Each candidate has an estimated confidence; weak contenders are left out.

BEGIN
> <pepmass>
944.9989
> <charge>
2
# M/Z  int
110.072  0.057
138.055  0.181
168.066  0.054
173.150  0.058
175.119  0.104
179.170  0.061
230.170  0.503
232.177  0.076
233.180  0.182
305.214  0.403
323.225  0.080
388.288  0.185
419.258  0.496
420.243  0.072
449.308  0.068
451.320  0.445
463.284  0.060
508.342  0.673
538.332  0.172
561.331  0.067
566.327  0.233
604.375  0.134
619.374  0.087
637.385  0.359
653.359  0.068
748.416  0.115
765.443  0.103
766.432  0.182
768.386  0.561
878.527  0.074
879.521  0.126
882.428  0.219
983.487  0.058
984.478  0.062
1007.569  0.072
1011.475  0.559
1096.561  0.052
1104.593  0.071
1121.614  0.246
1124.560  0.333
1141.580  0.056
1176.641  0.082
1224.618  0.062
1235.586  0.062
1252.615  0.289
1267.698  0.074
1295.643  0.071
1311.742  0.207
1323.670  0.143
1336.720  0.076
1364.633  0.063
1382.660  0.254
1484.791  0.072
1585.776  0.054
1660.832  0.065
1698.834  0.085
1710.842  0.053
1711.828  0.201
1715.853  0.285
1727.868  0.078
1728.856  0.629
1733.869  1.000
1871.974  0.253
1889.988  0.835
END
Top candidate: (tmtpro)-NFSDNQ(deam)LQEGK(tmtpro)
Confidence: secure
Mods: a TMTpro tag on the N-terminus, deamidation on Q6 and a TMTpro tag on K11; Formula: C69[13C]14H131N17[15N]4O28; Calculated mass: 1887.9824 Da; Intensity explained: 47%; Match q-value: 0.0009; Protein match: Transgelin-2 (TAGLN2, P37802); Position in protein: 161-171; Organism: Homo sapiens; Order not fixed by the main ion series: none
Marked peaks:
ion	m/z
y1	451.320
y2	508.342
y3	637.385
y4	765.443
y5	878.527
y6	1007.569
y7	1121.614
y9	1323.670
b1	419.258
b2	566.327
b3	653.359
b4	768.386
b5	882.428
b6	1011.475
b7	1124.560
b8	1252.615
y3-H2O	619.374
y4-NH3	748.416
y7-NH3	1104.593
b8-NH3	1235.586
b9-NH3	1364.633
a2	538.332
a7	1096.561
a8	1224.618
intact tag	305.214

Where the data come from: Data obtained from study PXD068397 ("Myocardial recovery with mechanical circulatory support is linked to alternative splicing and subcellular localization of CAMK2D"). The sample is from Homo sapiens. The sample was digested using trypsin. Instrument | Q Exactive HF-X. Fragments with a clear isotope pattern were recalculated as singly charged ions.